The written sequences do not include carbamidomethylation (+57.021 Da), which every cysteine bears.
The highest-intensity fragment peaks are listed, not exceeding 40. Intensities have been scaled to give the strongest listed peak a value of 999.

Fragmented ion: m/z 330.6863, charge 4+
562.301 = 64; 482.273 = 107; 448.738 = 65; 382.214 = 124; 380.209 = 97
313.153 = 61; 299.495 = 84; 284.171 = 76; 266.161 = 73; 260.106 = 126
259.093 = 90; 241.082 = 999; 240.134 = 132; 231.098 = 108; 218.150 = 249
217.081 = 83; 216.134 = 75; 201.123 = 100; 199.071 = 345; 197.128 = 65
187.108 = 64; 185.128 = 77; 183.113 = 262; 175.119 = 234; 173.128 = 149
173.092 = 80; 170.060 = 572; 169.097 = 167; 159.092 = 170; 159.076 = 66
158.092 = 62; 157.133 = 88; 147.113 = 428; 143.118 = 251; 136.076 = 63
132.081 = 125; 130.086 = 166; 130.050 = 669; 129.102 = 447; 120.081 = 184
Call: WGLSLHKDVHK 90%
Formula: C61H94N18O15
Calculated monoisotopic mass: 1318.7146 Da
Mass error: +1.1 ppm
Source protein: Piwi-like protein 2 (Piwil2, Q8CDG1)
Residues: 550-560
Taxon: Mus musculus
Order taken from the database: W1-L3, S4-L5, H6-V9
Peak assignments:
147.113 y1 +K
284.171 y2 +H
382.214 y6++
482.273 y8++ +SL
129.102 y1-H2O
130.086 y1-NH3
266.161 y2-H2O
159.092 immonium W

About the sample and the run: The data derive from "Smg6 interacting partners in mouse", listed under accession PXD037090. Species sampled: Mus musculus. Conditions of this sample: material: chromatoid body from testis; genotype: Smg6 germ-cell conditional knockout (Ngn3-Cre); extract: DDX4 immunoprecipitation (chromatoid body isolation). The sample was digested using trypsin. MS instrument: LTQ Orbitrap Elite | fragmentation: HCD.